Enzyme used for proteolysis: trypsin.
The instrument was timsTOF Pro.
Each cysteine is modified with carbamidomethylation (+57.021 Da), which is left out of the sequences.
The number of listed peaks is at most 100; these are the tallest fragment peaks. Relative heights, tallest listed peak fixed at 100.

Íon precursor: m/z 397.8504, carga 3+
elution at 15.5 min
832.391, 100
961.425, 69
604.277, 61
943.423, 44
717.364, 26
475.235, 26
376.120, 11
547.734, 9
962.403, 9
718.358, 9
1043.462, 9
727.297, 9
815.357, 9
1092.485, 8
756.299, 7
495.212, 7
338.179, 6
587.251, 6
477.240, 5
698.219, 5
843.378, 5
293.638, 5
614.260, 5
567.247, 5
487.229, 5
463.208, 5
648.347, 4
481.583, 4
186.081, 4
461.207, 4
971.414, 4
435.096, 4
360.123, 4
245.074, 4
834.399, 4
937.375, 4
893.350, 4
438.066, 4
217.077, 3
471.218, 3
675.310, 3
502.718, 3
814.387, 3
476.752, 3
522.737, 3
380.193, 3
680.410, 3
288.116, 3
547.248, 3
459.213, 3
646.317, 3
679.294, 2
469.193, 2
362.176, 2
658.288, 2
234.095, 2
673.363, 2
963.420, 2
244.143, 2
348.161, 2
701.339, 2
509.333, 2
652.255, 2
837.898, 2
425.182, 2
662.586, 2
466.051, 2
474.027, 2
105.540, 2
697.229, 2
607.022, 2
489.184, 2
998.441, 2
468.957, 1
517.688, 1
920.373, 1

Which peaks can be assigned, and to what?
338.179 y2 +YR, 475.235 y3 +H, 604.277 y4 +E, 717.364 y5 +I, 832.391 y6 +D, 961.425 y7 +E, 1092.485 y8 +M, 587.251 y4-17, 293.638 y4-18^2+, 814.387 y6-18, 815.357 y6-17, 943.423 y7-18, 245.074 internal-ED, 495.212 internal-DIEH

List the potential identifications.
VMEDIEHYR - almost certain

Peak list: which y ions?
y2, y3, y4, y5, y6, y7 and y8.